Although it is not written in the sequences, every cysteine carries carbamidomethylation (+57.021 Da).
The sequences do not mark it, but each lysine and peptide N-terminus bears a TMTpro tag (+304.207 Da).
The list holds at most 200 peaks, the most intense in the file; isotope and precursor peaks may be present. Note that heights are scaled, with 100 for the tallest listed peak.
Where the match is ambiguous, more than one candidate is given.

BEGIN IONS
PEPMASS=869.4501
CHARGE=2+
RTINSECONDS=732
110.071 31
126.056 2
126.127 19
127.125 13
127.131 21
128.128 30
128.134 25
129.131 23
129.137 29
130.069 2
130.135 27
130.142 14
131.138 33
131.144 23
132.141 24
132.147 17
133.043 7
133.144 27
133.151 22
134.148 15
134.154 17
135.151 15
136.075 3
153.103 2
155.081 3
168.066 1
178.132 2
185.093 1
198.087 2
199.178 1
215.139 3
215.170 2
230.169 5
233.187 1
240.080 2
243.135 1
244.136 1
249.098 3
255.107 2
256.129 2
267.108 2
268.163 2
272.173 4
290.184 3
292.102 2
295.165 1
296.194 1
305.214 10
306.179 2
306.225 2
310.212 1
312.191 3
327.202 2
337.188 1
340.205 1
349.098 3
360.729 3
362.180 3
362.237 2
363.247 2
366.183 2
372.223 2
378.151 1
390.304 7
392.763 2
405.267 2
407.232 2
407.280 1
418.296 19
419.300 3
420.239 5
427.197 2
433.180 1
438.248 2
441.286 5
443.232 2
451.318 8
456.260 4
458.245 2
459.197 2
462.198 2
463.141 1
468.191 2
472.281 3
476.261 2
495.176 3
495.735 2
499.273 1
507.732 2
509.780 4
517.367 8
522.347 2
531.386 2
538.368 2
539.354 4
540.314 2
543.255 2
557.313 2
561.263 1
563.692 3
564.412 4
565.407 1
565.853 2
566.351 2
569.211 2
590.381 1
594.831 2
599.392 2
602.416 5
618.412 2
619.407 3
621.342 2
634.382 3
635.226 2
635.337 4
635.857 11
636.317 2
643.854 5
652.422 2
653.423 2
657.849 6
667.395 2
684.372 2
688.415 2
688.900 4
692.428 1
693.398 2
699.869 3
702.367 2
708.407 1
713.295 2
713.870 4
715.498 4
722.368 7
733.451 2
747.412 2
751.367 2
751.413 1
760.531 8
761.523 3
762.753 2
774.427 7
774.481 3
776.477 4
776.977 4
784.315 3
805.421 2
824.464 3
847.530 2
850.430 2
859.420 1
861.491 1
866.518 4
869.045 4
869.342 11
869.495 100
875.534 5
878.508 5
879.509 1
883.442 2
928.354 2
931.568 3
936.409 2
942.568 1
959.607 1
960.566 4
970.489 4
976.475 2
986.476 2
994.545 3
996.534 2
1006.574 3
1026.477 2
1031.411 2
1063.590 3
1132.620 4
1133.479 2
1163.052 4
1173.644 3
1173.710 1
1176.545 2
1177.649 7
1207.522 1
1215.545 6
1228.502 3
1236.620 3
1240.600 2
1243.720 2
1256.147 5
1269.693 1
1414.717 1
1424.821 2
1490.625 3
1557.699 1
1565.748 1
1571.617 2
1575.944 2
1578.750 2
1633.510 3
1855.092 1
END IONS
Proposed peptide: ILALCMGNHELY (prob. 0.99)
Chemical formula: C71[13C]7H125N17[15N]2O21S2; Monoisotopic mass: 1736.8914 Da; Share of listed intensity explained: 51%; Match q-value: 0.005; Termini: one end was not made by the enzyme; Stretches of unproven order: L11-Y12
Peak labels: y2 (295.165), y4 (561.263), y10 (1207.522), b1 (418.296), b2 (531.386), b3 (602.416), b4 (715.498), b5 (875.534), b6 (1006.574), b7 (1063.590), b8 (1177.649), b9(2+) (657.849), b10(2+) (722.368), y4-H2O (543.255), a1 (390.304), a5 (847.530), int CMG (349.098), int CMGN (463.141), immonium H (110.071), immonium C(cam) (133.043), immonium Y (136.075), whole tag (305.214), tag reporter (126.127), tag reporter (127.125), tag reporter (127.131), tag reporter (128.128), tag reporter (128.134), tag reporter (129.131), tag reporter (129.137), tag reporter (130.135), tag reporter (130.142), tag reporter (131.138), tag reporter (131.144), tag reporter (132.141), tag reporter (132.147), tag reporter (133.144), tag reporter (133.151), tag reporter (134.148), tag reporter (134.154), tag reporter (135.151), b1+i (419.300)

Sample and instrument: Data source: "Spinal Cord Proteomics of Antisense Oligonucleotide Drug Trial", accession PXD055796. Biological source: Homo sapiens. The enzyme used for digestion was trypsin. Instrument: Orbitrap Astral, HCD.